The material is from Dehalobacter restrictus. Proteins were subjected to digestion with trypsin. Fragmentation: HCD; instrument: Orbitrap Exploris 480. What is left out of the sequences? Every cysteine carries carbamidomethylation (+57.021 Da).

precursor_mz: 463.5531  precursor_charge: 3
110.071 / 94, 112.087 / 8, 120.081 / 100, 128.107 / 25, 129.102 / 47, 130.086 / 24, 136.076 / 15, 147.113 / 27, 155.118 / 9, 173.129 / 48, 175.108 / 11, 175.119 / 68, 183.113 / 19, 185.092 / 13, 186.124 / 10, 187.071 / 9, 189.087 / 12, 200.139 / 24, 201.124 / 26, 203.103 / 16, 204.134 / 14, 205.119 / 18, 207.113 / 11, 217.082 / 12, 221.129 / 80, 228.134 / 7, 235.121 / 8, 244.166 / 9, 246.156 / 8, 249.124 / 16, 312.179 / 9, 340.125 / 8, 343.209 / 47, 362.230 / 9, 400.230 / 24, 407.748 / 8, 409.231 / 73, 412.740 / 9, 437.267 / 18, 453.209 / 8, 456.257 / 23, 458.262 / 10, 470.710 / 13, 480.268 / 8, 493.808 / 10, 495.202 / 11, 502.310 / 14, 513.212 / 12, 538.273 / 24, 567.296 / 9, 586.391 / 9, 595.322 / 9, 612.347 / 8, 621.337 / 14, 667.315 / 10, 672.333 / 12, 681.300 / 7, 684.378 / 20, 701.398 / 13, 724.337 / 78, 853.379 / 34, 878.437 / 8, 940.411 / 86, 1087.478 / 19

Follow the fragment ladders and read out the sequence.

From precursor m/z 463.5531 and charge 3+, the neutral mass comes to 1387.637 Da.

y series read C-terminus first; origin at water plus a proton (19.018):
y1 175.119: +156.101 = R
y2 312.179: +137.060 = H
y3 409.231: +97.052 = P
y4 538.273: +129.042 = E
y5 667.315: +129.042 = E
y6 724.337: +57.022 = G
y7 853.379: +129.042 = E
y8 940.411: +87.032 = S
y9 1087.478: +147.067 = F
Subtracting the last y ion from MH+: 301.17 = a gap, not read here

Sequence with mass gaps: [gap 301.17]FSEGEEPHR.

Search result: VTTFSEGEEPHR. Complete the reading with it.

301.17 Da is VTT, whose residues add up to 301.164.
Its calculated mass is 1387.637 Da, and the precursor gives 1387.637.

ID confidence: 0.99
Annotation: Imm-H 110.071 | Imm-R-NH3 112.087 | Imm-F 120.081 | a2+ 173.129 | internal-TT-CO 175.108 | y1+ 175.119 | b2-H2O+ 183.113 | internal-TT-H2O 185.092 | internal-EG 187.071 | internal-SE-CO 189.087 | b2+ 201.124 | internal-TT 203.103 | y3++ 205.119 | internal-SE 217.082 | internal-TF-CO 221.129 | internal-PH 235.121 | internal-TF 249.124 | y2+ 312.179 | y3+ 409.231 | y8++ 470.710 | y4+ 538.273 | y5+ 667.315 | y6+ 724.337 | y7+ 853.379 | y8+ 940.411 | y9+ 1087.478